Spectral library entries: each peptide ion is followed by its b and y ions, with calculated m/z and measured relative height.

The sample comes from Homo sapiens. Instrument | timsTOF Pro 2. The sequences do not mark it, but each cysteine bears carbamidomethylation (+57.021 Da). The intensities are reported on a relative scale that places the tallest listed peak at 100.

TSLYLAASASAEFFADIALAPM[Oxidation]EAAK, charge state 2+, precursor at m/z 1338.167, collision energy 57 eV
(662.318 96) y6
(733.355 36) y7
(807.425 55) b8
(965.494 100) b10
(1216.624 62) y12

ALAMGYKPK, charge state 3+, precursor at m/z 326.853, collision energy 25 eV
(244.166 91) y2
(372.261 63) y3
(444.228 56) b5
(535.324 100) y4
(592.345 88) y5
(723.386 38) y6
(794.423 50) y7

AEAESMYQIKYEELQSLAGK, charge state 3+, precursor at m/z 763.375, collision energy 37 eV
(388.255 32) y4
(475.287 23) y5
(488.199 46) b5
(603.346 47) y6
(619.239 21) b6
(633.340 43) y11++
(657.805 45) b11++
(689.882 33) y12++
(716.430 36) y7
(753.912 52) y13++
(782.303 15) b7
(835.443 43) y14++
(845.473 43) y8
(900.964 29) y15++
(944.480 58) y16++
(974.515 26) y9
(1009.001 27) y17++
(1023.445 8) b9
(1044.520 100) y18++
(1109.041 23) y19++
(1137.579 26) y10
(1151.540 22) b10
(1378.758 21) y12

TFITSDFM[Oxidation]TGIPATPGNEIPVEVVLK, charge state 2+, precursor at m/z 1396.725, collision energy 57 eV
(260.197 56) y2
(665.314 35) b6
(783.497 60) y7
(812.383 35) b7
(896.582 32) y8
(959.418 36) b8
(1025.624 60) y9
(1060.466 71) b9
(1117.487 32) b10
(1230.571 70) b11
(1293.741 44) y12
(1398.661 77) b13
(1499.709 100) b14
(1562.879 45) y15
(1596.761 7) b15

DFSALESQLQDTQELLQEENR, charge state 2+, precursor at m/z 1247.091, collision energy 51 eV
(289.162 28) y2
(418.204 48) y3
(421.172 39) b4
(534.256 61) b5
(547.247 100) y4
(663.298 65) b6
(675.306 46) y5
(750.330 31) b7
(788.390 46) y6
(878.389 31) b8
(901.474 43) y7
(991.473 51) b9
(1030.516 19) y8
(1119.532 26) b10
(1158.575 23) y9
(1234.559 13) b11
(1259.623 14) y10
(1335.606 14) b12
(1374.650 31) y11
(1463.665 3) b13
(1502.708 31) y12
(1615.792 19) y13

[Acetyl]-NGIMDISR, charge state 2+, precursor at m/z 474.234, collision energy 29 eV
(262.151 84) y2
(375.235 60) y3
(458.207 56) b4
(490.262 70) y4
(573.234 100) b5
(686.318 61) b6
(734.387 74) y6
(773.350 30) b7

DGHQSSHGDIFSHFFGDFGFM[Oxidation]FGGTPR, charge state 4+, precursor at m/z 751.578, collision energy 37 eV
(430.241 54) y4
(461.176 100) b9++
(487.262 69) y5
(525.205 51) b5
(591.252 39) b11++
(634.331 38) y6
(703.298 47) b13++
(776.832 75) b14++
(781.366 53) y7
(850.366 15) b15++
(928.435 26) y8
(936.390 40) b17++
(1009.924 46) b18++
(1038.435 52) b19++
(1111.969 73) b20++
(1185.487 21) b21++
(1405.588 49) b13

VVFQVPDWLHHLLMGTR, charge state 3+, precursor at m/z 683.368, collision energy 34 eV
(346.213 35) b3
(474.271 39) b4
(573.340 23) b5
(577.313 43) y5
(632.343 27) y10++
(689.856 27) y11++
(690.397 3) y6
(738.382 100) y12++
(785.419 41) b7
(787.917 37) y13++
(827.456 22) y7
(851.946 38) y14++
(886.969 16) b15++
(925.480 42) y15++
(964.515 29) y8
(975.014 22) y16++
(1077.599 19) y9
(1263.678 25) y10

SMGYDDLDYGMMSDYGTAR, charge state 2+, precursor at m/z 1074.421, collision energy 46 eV
(276.101 45) b3
(347.204 24) y3
(404.225 48) y4
(439.165 35) b4
(554.192 30) b5
(567.289 29) y5
(669.218 25) b6
(682.315 44) y6
(769.348 41) y7
(782.303 38) b7
(897.329 29) b8
(900.388 100) y8
(1031.428 17) y9
(1060.393 35) b9
(1088.450 53) y10
(1117.414 15) b10
(1248.455 38) b11
(1251.513 22) y11
(1366.540 34) y12
(1479.624 34) y13
(1594.651 15) y14

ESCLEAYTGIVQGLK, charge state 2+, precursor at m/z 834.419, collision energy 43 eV
(317.218 29) y3
(377.113 23) b3
(445.277 16) y4
(490.197 28) b4
(544.345 24) y5
(619.239 25) b5
(657.429 20) y6
(690.276 63) b6
(714.451 67) y7
(815.499 53) y8
(853.340 19) b7
(954.387 19) b8
(978.562 90) y9
(1011.409 6) b9
(1049.599 100) y10
(1124.493 17) b10
(1178.642 77) y11
(1223.561 5) b11
(1291.726 10) y12
(1521.725 14) b14

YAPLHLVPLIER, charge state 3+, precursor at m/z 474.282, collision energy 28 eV
(304.162 45) y2
(348.197 39) b6++
(417.246 60) y3
(445.245 36) b4
(488.801 59) y8++
(582.303 37) b5
(593.869 91) y10++
(627.382 100) y5
(629.388 59) y11++
(726.451 47) y6
(794.456 34) b7
(839.535 25) y7
(1089.678 28) y9

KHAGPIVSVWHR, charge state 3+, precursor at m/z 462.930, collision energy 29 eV
(249.632 50) y3++
(266.161 47) b2
(312.178 59) y2
(337.198 25) b3
(342.682 68) y5++
(394.220 26) b4
(497.285 41) y8++
(498.257 64) y3
(525.796 41) y9++
(561.314 53) y10++
(597.326 32) y4
(604.357 89) b6
(629.844 47) y11++
(684.358 100) y5
(703.425 65) b7
(783.426 40) y6
(790.457 24) b8
(896.510 48) y7
(1050.584 35) y9
(1121.621 42) y10

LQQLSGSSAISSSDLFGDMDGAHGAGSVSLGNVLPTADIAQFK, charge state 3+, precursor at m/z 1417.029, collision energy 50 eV
(370.208 9) b3
(422.240 70) y3
(483.293 56) b4
(570.325 42) b5
(721.388 71) y6
(872.447 75) b9
(973.023 80) y20++
(985.531 33) b10
(990.525 70) y9
(1105.582 62) y23++
(1316.721 8) y12
(1338.614 9) b28++
(1388.174 100) y28++
(1444.716 61) y29++
(1589.261 81) y32++
(1630.280 51) b34++
(1632.777 31) y33++

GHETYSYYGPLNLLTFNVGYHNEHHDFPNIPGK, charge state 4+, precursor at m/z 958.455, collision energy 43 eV
(301.187 68) y3
(414.271 61) y4
(425.178 45) b4
(528.314 64) y5
(529.714 56) b9++
(578.241 100) b10++
(588.241 31) b5
(625.367 41) y6
(634.783 66) b11++
(645.815 43) y11++
(675.273 84) b6
(691.804 80) b12++
(748.346 54) b13++
(771.366 53) y13++
(772.435 21) y7
(838.337 35) b7
(855.412 72) b15++
(881.408 74) y15++
(887.462 44) y8
(930.942 65) y16++
(987.964 48) y17++
(1001.400 56) b8
(1035.502 41) b18++
(1058.421 33) b9
(1061.498 44) y18++
(1112.022 34) y19++
(1145.544 33) b20++
(1168.564 15) y20++
(1225.106 52) y21++
(1268.558 17) b11
(1282.127 75) y22++
(1290.623 55) y11
(1338.670 14) y23++
(1382.601 37) b12
(1541.724 45) y13